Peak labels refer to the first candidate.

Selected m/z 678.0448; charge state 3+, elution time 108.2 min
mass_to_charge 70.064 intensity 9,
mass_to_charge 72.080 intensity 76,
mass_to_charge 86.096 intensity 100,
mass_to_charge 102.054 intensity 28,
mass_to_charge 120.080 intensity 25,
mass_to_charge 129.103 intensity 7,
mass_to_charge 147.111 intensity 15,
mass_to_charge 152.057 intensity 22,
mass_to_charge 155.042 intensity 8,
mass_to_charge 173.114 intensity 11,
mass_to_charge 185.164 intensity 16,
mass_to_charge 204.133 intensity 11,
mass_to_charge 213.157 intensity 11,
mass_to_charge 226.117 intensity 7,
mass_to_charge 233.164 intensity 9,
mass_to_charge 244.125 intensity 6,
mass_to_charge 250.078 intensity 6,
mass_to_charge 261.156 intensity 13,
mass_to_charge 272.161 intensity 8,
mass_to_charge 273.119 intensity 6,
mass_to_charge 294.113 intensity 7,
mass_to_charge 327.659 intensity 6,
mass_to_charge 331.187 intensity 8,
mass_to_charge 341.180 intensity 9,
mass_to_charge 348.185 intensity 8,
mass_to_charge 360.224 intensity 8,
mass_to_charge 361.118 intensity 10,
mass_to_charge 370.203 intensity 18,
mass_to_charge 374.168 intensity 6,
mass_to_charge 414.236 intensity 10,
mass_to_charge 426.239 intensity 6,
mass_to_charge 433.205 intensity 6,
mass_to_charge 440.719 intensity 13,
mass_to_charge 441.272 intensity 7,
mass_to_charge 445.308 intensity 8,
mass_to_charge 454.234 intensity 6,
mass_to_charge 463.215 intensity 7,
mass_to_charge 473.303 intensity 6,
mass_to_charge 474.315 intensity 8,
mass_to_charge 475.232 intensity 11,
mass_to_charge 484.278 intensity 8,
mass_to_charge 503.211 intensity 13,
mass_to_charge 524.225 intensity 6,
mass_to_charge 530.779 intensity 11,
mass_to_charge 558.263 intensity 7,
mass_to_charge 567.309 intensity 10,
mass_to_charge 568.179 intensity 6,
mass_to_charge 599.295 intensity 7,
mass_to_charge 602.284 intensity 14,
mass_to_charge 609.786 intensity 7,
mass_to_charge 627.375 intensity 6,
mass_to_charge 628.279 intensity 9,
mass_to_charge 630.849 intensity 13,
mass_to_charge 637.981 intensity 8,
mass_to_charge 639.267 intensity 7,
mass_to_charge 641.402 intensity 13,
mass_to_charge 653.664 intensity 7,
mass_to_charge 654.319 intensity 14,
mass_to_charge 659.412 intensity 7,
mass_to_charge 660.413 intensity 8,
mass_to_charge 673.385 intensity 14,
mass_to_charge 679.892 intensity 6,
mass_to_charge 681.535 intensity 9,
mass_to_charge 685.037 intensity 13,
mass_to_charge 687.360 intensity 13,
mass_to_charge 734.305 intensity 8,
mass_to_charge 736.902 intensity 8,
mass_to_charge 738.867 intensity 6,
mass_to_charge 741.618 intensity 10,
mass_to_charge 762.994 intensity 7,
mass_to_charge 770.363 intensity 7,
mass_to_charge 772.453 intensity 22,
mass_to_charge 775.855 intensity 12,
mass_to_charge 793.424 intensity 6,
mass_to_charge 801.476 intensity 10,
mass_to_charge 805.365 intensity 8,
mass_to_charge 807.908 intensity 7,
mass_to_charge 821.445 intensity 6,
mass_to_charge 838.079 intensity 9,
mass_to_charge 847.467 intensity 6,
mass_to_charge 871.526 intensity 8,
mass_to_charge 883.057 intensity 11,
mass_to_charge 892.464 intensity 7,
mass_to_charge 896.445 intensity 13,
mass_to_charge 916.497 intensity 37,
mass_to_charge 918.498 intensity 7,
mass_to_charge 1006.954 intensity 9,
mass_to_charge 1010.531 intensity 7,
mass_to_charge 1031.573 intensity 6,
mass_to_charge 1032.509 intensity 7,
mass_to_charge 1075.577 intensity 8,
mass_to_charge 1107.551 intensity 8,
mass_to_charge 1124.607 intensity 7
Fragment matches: {"147.111": "y1 +K", "261.156": "y2 +N", "673.385": "y6", "772.453": "y7 +V", "871.526": "y8 +V", "687.360": "y12++", "736.902": "y13++ +V", "213.157": "b2 +VL", "360.224": "b3 +F", "473.303": "b4 +I", "659.412": "b6 +SV", "129.103": "y1-H2O", "244.125": "y2-NH3", "641.402": "b6-H2O", "185.164": "a2", "374.168": "int. PFE", "503.211": "int. PFEE", "70.064": "imm. P", "72.080": "imm. V", "86.096": "imm. L/I", "102.054": "imm. E", "120.080": "imm. F"}
Likeliest peptide: VLFISVPFEEVVGEILNK
Probability correct: 99%
PTMs: none
Elemental formula: C97H154N20O27
Theoretical neutral mass: 2031.1292 Da
Precursor mass error: -8.2 ppm
Explained intensity: 40%
Cleavages seen: 10 of 17
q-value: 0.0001
Measured neutral mass: 2031.113 Da

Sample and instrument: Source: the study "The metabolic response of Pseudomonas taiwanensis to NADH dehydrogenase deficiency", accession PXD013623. The sample was taken from Pseudomonas taiwanensis. The sample: strain: VLB120; material: cells. Enzyme used for proteolysis: trypsin. Data acquired on 6550 iFunnel Q-TOF LC/MS.